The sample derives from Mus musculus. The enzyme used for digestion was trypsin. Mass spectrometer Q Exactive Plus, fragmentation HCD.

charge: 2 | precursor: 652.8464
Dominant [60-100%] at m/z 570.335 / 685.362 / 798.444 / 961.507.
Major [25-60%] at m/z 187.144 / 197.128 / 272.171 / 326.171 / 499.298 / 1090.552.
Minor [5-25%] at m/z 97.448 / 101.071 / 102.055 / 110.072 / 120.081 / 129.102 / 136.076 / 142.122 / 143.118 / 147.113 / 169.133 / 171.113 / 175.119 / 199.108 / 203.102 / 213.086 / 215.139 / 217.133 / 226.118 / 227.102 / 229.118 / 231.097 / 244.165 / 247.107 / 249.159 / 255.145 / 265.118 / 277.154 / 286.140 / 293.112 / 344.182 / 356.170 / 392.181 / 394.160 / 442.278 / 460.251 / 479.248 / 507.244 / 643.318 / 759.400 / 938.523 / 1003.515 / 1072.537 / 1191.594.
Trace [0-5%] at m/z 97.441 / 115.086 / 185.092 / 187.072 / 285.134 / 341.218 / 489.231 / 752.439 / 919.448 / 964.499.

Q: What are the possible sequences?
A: ITQ(+0.98)YLDAGGIPR [99%]

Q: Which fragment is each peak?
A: [(136.076, "imm Y"), (143.118, "int. GI-CO"), (171.113, "int. GI"), (175.119, "y1"), (187.072, "int. DA"), (187.144, "a2"), (197.128, "b2-H2O"), (203.102, "int. TQ(+0.98)-CO"), (213.086, "int. TQ(+0.98)-H2O"), (215.139, "b2"), (229.118, "int. LD"), (231.097, "int. TQ(+0.98)"), (249.159, "int. YL-CO"), (255.145, "y2-NH3"), (265.118, "int. Q(+0.98)Y-CO"), (272.171, "y2"), (277.154, "int. YL"), (293.112, "int. Q(+0.98)Y"), (326.171, "b3-H2O"), (344.182, "b3"), (392.181, "int. YLD"), (394.160, "int. TQ(+0.98)Y"), (442.278, "y4"), (479.248, "a4"), (489.231, "b4-H2O"), (499.298, "y5"), (507.244, "b4"), (570.335, "y6"), (685.362, "y7"), (798.444, "y8"), (961.507, "y9"), (1072.537, "y10-H2O"), (1090.552, "y10"), (1191.594, "y11")]

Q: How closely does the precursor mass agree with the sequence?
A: By calculation the m/z is 652.8459, which means an error of +0.8 ppm.

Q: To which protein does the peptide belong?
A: Calcium/calmodulin-dependent protein kinase type II subunit alpha (Camk2a, P11798), residues 434 to 445.

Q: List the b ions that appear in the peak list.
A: b2, b3 and b4.